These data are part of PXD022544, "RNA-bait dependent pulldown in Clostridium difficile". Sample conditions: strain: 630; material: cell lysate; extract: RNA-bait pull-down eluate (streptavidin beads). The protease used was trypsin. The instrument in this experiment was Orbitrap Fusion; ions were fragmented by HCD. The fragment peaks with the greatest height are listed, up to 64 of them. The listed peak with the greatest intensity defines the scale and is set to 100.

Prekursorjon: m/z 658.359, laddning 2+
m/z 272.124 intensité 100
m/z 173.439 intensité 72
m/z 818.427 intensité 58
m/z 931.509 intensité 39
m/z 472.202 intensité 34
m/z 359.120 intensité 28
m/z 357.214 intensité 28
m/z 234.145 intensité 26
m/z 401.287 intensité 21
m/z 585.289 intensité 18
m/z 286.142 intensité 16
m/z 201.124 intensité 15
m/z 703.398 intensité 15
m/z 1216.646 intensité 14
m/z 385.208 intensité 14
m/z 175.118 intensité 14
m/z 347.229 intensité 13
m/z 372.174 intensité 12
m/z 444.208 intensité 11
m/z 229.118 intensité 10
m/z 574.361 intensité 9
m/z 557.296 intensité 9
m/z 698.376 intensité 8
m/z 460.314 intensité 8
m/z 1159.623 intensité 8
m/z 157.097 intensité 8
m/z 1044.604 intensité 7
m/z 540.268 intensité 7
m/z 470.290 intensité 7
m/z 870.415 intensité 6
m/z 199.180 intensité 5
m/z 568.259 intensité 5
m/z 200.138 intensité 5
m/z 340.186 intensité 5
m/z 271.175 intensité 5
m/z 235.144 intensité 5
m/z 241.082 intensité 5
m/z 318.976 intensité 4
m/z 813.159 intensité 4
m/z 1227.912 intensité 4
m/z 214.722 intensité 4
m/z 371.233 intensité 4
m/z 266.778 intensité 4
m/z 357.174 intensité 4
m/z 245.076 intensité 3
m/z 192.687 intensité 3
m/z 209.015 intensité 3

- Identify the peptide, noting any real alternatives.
  * VGDLIDENLISK (99%)

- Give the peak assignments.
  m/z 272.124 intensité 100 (b3)
m/z 173.439 intensité 72 (unknown)
m/z 818.427 intensité 58 (y7)
m/z 931.509 intensité 39 (y8)
m/z 472.202 intensité 34 (internal-IDEN)
m/z 359.120 intensité 28 (internal-DEN)
m/z 357.214 intensité 28 (a4)
m/z 234.145 intensité 26 (y2)
m/z 401.287 intensité 21 (unknown)
m/z 585.289 intensité 18 (unknown)
m/z 286.142 intensité 16 (internal-GDL)
m/z 201.124 intensité 15 (internal-IS)
m/z 703.398 intensité 15 (y6)
m/z 1216.646 intensité 14 (y11)
m/z 385.208 intensité 14 (b4)
m/z 175.118 intensité 14 (unknown)
m/z 347.229 intensité 13 (y3)
m/z 372.174 intensité 12 (unknown)
m/z 444.208 intensité 11 (unknown)
m/z 229.118 intensité 10 (internal-DL)
m/z 574.361 intensité 9 (y5)
m/z 557.296 intensité 9 (unknown)
m/z 698.376 intensité 8 (unknown)
m/z 460.314 intensité 8 (y4)
m/z 1159.623 intensité 8 (y10)
m/z 157.097 intensité 8 (b2)
m/z 1044.604 intensité 7 (y9)
m/z 540.268 intensité 7 (unknown)
m/z 470.290 intensité 7 (unknown)
m/z 870.415 intensité 6 (unknown)
m/z 199.180 intensité 5 (unknown)
m/z 568.259 intensité 5 (unknown)
m/z 200.138 intensité 5 (unknown)
m/z 340.186 intensité 5 (unknown)
m/z 271.175 intensité 5 (unknown)
m/z 235.144 intensité 5 (unknown)
m/z 241.082 intensité 5 (unknown)
m/z 318.976 intensité 4 (unknown)
m/z 813.159 intensité 4 (unknown)
m/z 1227.912 intensité 4 (unknown)
m/z 214.722 intensité 4 (unknown)
m/z 371.233 intensité 4 (unknown)
m/z 266.778 intensité 4 (unknown)
m/z 357.174 intensité 4 (internal-ENL)
m/z 245.076 intensité 3 (internal-DE)
m/z 192.687 intensité 3 (unknown)
m/z 209.015 intensité 3 (unknown)

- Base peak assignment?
  m/z 272.124 is identified as b3, representing the first 3 residues (VGD), charge 1+.

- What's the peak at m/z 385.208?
  mz=385.208; ion=b4; description=the first 4 residues (VGDL), charge 1+